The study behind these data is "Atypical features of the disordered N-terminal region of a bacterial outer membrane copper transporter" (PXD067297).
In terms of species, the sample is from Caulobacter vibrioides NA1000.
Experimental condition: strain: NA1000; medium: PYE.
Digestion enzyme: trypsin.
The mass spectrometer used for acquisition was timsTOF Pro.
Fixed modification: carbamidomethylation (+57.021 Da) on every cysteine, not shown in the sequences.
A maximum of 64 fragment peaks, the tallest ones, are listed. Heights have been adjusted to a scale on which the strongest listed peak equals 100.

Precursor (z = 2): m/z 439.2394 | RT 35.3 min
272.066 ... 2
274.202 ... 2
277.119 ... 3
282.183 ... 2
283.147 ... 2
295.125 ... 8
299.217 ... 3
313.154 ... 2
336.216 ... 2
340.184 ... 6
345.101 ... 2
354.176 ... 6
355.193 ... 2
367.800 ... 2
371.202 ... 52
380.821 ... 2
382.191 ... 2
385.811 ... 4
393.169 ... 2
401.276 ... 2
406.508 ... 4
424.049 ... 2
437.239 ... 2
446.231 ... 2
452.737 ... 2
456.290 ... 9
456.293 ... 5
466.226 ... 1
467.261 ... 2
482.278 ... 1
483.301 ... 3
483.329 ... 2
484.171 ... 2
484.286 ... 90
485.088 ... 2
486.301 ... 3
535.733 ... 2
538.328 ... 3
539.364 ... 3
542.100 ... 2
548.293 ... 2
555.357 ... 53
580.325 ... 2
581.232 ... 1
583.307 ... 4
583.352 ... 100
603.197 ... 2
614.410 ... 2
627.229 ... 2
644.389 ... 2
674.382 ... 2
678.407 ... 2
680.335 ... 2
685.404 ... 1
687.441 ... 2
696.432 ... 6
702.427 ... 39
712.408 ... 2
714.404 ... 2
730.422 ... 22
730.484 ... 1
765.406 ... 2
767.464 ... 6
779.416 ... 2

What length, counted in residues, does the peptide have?
7 residues.

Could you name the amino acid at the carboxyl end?
Glutamate, E.

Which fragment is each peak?
295.125 -> y2; 371.202 -> b3; 484.286 -> b4; 583.352 -> b5; 730.422 -> b6; 277.119 -> y2-H2O; 354.176 -> b3-NH3; 467.261 -> b4-NH3; 712.408 -> b6-H2O; 456.290 -> a4; 555.357 -> a5; 702.427 -> a6

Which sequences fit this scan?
{"RVDLVFE": "90%"}

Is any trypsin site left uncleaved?
Count: 1. Location: after R1.

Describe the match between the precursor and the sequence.
Against the calculated m/z of 439.2425, the error is -7.1 ppm.

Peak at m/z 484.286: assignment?
What appears at m/z 484.286 is b4, namely the first 4 residues (RVDL), charge 1+.

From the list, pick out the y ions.
y2.